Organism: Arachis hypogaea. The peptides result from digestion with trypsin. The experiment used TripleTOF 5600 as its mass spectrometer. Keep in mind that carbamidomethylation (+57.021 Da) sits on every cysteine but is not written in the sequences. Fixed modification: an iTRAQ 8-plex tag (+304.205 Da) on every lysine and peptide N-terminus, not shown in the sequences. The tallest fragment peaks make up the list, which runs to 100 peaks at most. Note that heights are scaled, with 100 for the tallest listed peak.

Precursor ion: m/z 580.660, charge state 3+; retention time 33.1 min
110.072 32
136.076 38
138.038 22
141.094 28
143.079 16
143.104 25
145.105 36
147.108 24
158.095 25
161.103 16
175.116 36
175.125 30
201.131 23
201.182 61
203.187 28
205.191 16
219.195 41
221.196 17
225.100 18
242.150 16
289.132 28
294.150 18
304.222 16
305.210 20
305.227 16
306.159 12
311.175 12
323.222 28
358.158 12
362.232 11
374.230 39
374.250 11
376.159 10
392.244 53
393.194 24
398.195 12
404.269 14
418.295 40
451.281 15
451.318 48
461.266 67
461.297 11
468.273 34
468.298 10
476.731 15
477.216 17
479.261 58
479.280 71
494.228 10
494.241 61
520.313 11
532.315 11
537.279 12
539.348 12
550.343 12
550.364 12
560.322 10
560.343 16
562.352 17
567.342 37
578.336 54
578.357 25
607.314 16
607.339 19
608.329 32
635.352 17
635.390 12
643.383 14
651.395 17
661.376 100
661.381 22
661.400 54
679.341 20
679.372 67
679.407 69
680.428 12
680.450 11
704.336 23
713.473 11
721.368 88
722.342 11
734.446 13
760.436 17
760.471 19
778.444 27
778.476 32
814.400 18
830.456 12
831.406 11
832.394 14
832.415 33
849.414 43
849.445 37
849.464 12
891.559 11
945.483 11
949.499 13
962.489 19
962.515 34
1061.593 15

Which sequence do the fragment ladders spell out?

Charge 3+ and m/z 580.660 put the neutral mass of the precursor at 1738.958 Da.

y series, read from the C-terminus, starting from water plus a proton (19.018):
y1 175.116: +156.098 = R
y2 306.159: +131.043 = M
y3 393.194: +87.035 = S
y4 494.241: +101.047 = T
y5 607.314: +113.073 = L/I
y6 721.368: +114.054 = N
y7 849.414: +128.046 = Q
y8 962.515: +113.101 = L/I
y9 1061.593: +99.078 = V
Subtracting the last y ion from MH+: 678.37 = an unassigned stretch

Start at 1.007 (a proton) and follow the b series from the N-terminus:
b1 392.244: +391.237 = S with the terminal +304.21
b2 479.280: +87.036 = S
b3 578.336: +99.056 = V

Joining the ladders at b 578.336 and y 1061.593: 101.04 = T

The peptide matched here is SSVTVLQNLTSMR; its mass is calculated as 1738.955 Da. These steps cannot tell L from I.

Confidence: firm, 99%
Matched peaks: 175.116 [y1], 306.159 [y2], 393.194 [y3], 494.241 [y4], 607.314 [y5], 721.368 [y6], 849.414 [y7], 962.515 [y8], 1061.593 [y9], 392.244 [b1], 479.280 [b2], 578.336 [b3], 778.476 [b5], 891.559 [b6], 158.095 [y1-NH3], 289.132 [y2-NH3], 376.159 [y3-NH3], 477.216 [y4-NH3], 704.336 [y6-NH3], 831.406 [y7-H2O], 832.394 [y7-NH3], 945.483 [y8-NH3], 461.266 [b2-H2O], 560.343 [b3-H2O], 661.381 [b4-H2O], 760.436 [b5-H2O], 451.281 [a2], 550.343 [a3]